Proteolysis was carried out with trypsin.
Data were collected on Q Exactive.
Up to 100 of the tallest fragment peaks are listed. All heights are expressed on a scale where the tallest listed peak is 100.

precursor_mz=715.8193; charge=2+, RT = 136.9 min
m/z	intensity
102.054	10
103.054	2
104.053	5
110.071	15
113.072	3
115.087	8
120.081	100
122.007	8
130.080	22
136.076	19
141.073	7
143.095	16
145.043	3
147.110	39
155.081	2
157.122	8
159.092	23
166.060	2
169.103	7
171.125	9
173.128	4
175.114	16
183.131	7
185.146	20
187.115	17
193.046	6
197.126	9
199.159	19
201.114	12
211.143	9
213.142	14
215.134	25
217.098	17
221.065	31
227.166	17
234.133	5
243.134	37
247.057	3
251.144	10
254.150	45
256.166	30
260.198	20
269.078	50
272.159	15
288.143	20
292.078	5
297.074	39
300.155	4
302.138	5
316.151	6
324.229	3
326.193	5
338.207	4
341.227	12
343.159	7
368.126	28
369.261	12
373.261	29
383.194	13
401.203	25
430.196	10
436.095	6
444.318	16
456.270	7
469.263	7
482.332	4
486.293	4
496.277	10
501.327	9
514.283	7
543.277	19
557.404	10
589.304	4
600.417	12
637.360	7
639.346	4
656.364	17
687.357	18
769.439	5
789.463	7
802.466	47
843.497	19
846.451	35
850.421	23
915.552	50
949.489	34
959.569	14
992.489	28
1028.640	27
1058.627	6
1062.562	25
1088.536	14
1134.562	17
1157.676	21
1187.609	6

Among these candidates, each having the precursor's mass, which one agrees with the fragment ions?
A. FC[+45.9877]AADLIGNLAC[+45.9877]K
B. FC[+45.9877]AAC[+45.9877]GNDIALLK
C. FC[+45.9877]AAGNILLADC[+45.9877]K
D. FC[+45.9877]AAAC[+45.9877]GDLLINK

B fits best.

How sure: 0.99
Labelled peaks: 120.081 is immonium F, 147.110 is y(1), 260.198 is y(2), 269.078 is a(2), 292.078 is C[+45.9877]AA internal, 297.074 is b(2), 300.155 is DIA internal, 436.095 is C[+45.9877]GND internal, 444.318 is y(4), 557.404 is y(5), 769.439 is y(7)-17, 843.497 is y(8), 992.489 is y(9), 1134.562 is y(11)